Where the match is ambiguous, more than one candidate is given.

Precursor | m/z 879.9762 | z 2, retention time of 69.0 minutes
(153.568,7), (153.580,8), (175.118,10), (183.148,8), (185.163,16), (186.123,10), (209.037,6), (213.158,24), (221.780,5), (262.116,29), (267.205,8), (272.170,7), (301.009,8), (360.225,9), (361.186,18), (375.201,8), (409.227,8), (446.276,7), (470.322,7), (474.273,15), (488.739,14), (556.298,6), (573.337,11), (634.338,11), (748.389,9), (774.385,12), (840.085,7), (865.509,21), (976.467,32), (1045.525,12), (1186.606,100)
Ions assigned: 175.118: y1, 272.170: y2, 409.227: y3, 634.338: y5, 976.467: y8, 488.739: y8^2, 1186.606: y10, 213.158: b2, 360.225: b3, 474.273: b4, 573.337: b5, 185.163: a2, 446.276: a4, 262.116: internal FN, 361.186: internal FNV, 375.201: internal LFN
Candidate: VLFNVPLPMNPQHPR
Confidence: very strong, 99%
Calculated monoisotopic mass: 1757.9399 Da; Mass error: -1.2 ppm; Explained intensity: 70%; Backbone bonds with an ion: 9 of 14; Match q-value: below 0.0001; Residues the ladder does not order: V1-L2, P6-L7, P8-N10, P11-Q12

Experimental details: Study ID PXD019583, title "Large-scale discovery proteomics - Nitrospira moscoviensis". Species sampled: Nitrospira moscoviensis. Peptides were generated by digestion with trypsin. The mass spectrometer used for acquisition was Q Exactive.